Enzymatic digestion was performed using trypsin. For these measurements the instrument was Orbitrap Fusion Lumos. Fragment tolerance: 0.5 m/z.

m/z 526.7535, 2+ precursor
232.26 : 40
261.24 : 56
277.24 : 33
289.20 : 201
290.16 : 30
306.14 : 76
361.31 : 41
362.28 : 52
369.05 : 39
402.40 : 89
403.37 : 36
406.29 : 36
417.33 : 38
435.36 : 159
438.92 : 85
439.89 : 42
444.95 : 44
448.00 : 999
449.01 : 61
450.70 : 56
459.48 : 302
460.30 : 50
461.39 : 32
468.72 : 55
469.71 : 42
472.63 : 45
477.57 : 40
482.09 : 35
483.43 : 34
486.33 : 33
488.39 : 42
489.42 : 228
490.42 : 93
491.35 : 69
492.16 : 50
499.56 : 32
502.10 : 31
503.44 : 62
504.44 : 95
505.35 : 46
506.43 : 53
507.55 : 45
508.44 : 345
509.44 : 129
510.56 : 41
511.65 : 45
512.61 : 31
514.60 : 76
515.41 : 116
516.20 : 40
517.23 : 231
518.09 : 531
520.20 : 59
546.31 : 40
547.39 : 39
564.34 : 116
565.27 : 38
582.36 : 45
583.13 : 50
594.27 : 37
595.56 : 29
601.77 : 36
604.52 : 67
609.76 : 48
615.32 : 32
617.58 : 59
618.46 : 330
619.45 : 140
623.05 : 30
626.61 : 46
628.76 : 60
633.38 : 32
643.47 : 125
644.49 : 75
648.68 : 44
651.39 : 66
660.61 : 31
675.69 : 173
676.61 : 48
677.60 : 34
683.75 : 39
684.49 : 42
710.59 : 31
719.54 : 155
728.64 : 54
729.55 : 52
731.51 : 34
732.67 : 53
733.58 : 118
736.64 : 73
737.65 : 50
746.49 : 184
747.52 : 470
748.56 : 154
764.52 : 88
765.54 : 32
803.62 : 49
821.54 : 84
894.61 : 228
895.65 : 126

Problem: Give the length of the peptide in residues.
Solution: The peptide is 10 residues long.

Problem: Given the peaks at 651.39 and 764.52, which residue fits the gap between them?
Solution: The interval measures 113.13 and matches leucine or isoleucine (L/I), residue mass 113.08.

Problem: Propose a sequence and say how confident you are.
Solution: SAFEESIGGR
Confidence: 0.99

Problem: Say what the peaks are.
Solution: 232.26 is y2, 289.20 is y3, 402.40 is y4, 417.33 is b4-H2O, 435.36 is b4, 448.00 is y8++, 489.42 is y5, 490.42 is y5 M+1, 518.09 is precursor-H2O++, 546.31 is b5-H2O, 564.34 is b5, 565.27 is b5 M+1, 618.46 is y6, 619.45 is y6 M+1, 633.38 is b6-H2O, 651.39 is b6, 746.49 is b7-H2O, 747.52 is y7, 748.56 is y7 M+1, 764.52 is b7, 765.54 is b7 M+1, 821.54 is b8, 894.61 is y8, 895.65 is y8 M+1